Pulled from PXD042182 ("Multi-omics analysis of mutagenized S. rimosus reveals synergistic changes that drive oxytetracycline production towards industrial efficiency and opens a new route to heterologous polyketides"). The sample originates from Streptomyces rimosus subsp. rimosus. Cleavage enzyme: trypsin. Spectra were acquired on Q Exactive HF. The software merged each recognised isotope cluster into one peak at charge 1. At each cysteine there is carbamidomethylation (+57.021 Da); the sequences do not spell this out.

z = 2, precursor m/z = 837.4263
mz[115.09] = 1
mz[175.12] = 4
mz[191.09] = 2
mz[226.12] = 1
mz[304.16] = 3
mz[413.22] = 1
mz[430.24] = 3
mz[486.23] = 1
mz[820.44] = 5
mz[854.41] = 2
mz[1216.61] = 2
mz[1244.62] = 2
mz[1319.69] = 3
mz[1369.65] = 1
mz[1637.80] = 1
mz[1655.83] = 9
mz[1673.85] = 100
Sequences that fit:
1. PQEQSQRPGHVPSAR [0.90]
Formula: C69H112N26O23 | Error: -0.8 ppm | Intensity explained: 85% | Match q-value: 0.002 | Cleavage: one end was not made by the enzyme
Fragment matches:
ion	m/z
y_1	175.12
b_2	226.12
y_4-NH3	413.22
y_4	430.24
y_8	820.44
b_7	854.41
b_11	1244.62
y_12	1319.69
precursor	1673.85